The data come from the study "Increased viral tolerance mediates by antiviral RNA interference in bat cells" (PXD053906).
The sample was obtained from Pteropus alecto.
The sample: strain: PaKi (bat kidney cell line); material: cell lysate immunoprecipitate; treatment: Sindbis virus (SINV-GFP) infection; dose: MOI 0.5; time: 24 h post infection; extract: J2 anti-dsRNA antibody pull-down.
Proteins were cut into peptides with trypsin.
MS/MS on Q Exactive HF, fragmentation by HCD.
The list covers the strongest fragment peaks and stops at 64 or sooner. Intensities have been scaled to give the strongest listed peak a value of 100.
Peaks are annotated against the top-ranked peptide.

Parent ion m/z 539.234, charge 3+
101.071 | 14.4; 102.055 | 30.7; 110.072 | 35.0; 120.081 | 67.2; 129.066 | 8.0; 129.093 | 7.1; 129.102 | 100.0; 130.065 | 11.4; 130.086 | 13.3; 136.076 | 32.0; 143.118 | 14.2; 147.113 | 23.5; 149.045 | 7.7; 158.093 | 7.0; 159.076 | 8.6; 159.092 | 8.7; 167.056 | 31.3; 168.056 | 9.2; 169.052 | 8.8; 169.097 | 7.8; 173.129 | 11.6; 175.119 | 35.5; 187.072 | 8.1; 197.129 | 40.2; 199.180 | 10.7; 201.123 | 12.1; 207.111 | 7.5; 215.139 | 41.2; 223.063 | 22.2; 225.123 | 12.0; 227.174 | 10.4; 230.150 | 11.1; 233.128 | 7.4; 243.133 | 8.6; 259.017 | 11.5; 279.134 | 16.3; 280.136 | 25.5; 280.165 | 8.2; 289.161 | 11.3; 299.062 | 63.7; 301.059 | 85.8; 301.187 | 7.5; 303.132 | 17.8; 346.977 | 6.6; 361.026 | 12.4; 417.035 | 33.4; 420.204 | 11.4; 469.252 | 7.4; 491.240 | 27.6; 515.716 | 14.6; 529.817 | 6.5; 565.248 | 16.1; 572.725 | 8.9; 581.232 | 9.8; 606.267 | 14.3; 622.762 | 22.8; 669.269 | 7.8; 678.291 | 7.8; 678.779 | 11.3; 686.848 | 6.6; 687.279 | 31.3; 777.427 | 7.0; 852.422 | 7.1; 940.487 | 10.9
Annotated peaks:
102.055  a(1)
158.093  y(1)-NH3
175.119  y(1)
215.139  a(2)
225.123  b(2)-H2O
243.133  b(2)
289.161  y(2)
420.204  y(3)
491.240  y(4)
515.716  y(9)++
565.248  y(10)++
606.267  y(5)
622.762  y(11)++
687.279  y(12)++
Peptide call: ELEDVTETADAMNR, carrying a sodium ion in place of a proton (+21.982 Da) at an undetermined site, strong, 90%
Source protein: Myosin-9 (PAL_GLEAN10015410, L5KG11); Neutral mass: 1614.680 Da